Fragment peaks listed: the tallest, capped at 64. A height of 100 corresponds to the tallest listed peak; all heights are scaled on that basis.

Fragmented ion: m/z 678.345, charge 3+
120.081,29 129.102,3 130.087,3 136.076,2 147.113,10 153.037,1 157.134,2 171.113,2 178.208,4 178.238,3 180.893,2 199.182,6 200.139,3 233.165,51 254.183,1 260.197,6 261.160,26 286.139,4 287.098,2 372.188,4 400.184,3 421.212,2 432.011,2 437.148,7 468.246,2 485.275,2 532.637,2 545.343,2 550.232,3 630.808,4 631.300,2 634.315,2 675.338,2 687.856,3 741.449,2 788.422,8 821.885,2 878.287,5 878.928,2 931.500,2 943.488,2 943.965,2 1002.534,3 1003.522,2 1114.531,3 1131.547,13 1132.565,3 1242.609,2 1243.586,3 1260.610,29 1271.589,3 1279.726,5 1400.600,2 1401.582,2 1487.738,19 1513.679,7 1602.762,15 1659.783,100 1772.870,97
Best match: FLIGDNIEEAAERGEELK
Conf.: very strong, 99%
Mods: none | Explained intensity: 78% | Cleavages seen: 8 of 17 | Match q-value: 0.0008 | From protein: Calreticulin (LOC113502294, A0A7E5WGW4) | Taxon: Trichoplusia ni | Peptide ends: one end was not made by the enzyme | Stretches of unproven order: N6-I7, E8-E16
Assigned peaks: 147.113 -> y1 +K, 260.197 -> y2 +L, 1260.610 -> y11, 630.808 -> y11^2, 1487.738 -> y13 +NI, 1602.762 -> y14 +D, 1659.783 -> y15 +G, 1772.870 -> y16 +I, 943.488 -> y17^2 +L, 261.160 -> b2 +FL, 943.965 -> b17^2, 129.102 -> y1-H2O, 130.087 -> y1-NH3, 1114.531 -> y10-NH3, 1242.609 -> y11-H2O, 1243.586 -> y11-NH3, 821.885 -> y15-NH3^2, 233.165 -> a2, 171.113 -> internal IG, 286.139 -> internal IGD, 287.098 -> internal GDN, 400.184 -> internal IGDN, 120.081 -> imm. F

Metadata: Organisms in this study: Spodoptera frugiperda and Trichoplusia ni. The sample was digested using trypsin. Fragment m/z values are singly charged equivalents where a charge could be assigned, and as recorded otherwise.